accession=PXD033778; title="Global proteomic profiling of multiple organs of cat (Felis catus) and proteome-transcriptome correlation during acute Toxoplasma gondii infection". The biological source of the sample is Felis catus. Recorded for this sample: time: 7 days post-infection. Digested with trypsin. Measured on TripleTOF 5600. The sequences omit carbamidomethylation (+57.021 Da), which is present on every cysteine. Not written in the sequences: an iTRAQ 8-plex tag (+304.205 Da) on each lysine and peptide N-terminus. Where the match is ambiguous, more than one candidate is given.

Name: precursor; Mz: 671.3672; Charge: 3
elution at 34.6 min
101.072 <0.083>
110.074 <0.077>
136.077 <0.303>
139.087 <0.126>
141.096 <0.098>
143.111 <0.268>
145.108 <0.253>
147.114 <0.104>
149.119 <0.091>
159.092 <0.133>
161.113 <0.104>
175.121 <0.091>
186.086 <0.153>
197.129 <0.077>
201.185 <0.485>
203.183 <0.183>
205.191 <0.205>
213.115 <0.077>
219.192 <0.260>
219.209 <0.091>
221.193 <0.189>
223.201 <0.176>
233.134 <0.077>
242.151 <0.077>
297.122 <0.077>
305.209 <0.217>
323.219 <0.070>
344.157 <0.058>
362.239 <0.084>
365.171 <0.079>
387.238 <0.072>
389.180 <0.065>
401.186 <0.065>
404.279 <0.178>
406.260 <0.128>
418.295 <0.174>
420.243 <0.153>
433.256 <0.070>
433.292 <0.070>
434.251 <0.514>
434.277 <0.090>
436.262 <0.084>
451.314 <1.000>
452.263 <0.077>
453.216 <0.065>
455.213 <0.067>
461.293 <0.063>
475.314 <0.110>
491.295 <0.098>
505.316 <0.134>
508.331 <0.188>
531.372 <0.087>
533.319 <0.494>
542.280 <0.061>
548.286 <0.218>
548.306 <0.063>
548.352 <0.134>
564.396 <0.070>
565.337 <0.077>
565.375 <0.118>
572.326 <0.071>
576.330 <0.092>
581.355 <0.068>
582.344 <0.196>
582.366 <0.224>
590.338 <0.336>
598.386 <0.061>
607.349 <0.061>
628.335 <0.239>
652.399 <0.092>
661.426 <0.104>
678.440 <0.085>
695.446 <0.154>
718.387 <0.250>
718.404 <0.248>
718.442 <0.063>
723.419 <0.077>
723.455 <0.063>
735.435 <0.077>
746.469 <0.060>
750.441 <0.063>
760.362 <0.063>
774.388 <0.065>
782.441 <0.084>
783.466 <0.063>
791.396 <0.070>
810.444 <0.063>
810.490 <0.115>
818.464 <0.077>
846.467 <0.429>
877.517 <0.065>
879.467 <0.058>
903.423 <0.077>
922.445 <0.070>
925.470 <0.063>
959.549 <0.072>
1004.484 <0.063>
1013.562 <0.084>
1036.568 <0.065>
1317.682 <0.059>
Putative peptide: EVGQQLQDDLMK
Probability: 99%
PTMs: only the fixed ones
Molecular formula: C72[13C]14H146N22[15N]2O28S
Precursor error: -3.6 ppm
Explained intensity: 29%
Bond coverage: 9 of 11
Protein match: SLIT-ROBO Rho GTPase activating protein 2 (SRGAP2, A0ABI7ZH79)
Position in protein: 144-155
Species: Felis catus
Precursor neutral mass: 2011.080 Da
Stretches of unproven order: Q7-D9
Fragment annotation:
* 101.072 = imm Q
* 406.260 = a1
* 434.251 = b1
* 451.314 = y1
* 533.319 = b2
* 565.337 = y2-NH3
* 572.326 = b3-H2O
* 582.366 = y2
* 590.338 = b3
* 695.446 = y3
* 718.404 = b4
* 818.464 = a5
* 846.467 = b5
* 959.549 = b6
* 1317.682 = b9